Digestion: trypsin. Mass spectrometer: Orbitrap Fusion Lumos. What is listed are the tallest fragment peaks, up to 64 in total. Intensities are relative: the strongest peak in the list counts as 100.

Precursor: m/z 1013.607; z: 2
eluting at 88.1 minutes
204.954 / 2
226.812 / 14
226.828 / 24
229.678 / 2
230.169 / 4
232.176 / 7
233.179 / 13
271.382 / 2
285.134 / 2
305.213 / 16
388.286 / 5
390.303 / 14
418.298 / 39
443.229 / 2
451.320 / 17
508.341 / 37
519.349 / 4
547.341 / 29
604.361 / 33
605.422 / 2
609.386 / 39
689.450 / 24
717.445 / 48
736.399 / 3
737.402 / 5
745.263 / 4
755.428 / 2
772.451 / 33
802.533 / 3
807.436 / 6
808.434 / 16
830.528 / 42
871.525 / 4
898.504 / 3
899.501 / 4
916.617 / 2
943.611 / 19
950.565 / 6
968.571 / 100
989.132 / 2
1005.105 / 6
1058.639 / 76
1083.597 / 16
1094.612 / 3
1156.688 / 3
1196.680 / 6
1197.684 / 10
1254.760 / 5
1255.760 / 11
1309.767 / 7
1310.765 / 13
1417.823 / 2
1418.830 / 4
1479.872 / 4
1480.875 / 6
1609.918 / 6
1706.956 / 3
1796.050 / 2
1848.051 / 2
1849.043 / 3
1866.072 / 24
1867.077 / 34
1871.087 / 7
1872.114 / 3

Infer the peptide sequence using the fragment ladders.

Precursor (2+) at m/z 1013.607: neutral mass 2025.199 Da.

Start at 19.018 (water plus a proton) and follow the y series from the C-terminus:
y1 451.320: +432.302 = K(+304.21)
y2 508.341: +57.021 = G
y3 609.386: +101.045 = T
y4 772.451: +163.065 = Y
y5 871.525: +99.074 = V
y6 968.571: +97.046 = P
y7 1083.597: +115.026 = D
y8 1196.680: +113.083 = L/I
y9 1309.767: +113.087 = L/I
y11 1479.872: +170.105 = a gap that may be A + V, or G + L/I (this step gives no order)
Spacing between the final y ion and MH+: 546.33 = a gap that may be E + L/I, after taking off the terminal +304.21 (this step gives no order)

From a start of one proton (1.007), the b ions read from the N-terminal end:
b1 418.298: +417.291 = L/I with the terminal +304.21
b2 547.341: +129.043 = E
b3 604.361: +57.020 = G
b4 717.445: +113.084 = L/I
b5 830.528: +113.083 = L/I
b6 943.611: +113.083 = L/I
b7 1058.639: +115.028 = D
b9 1254.760: +196.121 = a gap that may be P + V (this step gives no order)
b10 1417.823: +163.063 = Y
Mass difference, last b ion to MH+ minus H2O: 590.37 = a gap (residues unknown)

Record: peptide [TMTpro]-LEGILLDPVYTGK[TMTpro], matched; mass 2025.201 Da, calculated. Telling L from I takes more than these masses.

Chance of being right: 0.99
Peak assignments:
- 305.213: intact tag
- 390.303: a1
- 418.298: b1
- 451.320: y1
- 508.341: y2
- 519.349: a2
- 547.341: b2
- 604.361: b3
- 609.386: y3
- 689.450: a4
- 717.445: b4
- 755.428: y4-NH3
- 772.451: y4
- 802.533: a5
- 830.528: b5
- 871.525: y5
- 943.611: b6
- 950.565: y6-H2O
- 968.571: y6
- 1058.639: b7
- 1083.597: y7
- 1196.680: y8
- 1254.760: b9
- 1309.767: y9
- 1417.823: b10
- 1418.830: b10 isotope
- 1479.872: y11
- 1480.875: y11 isotope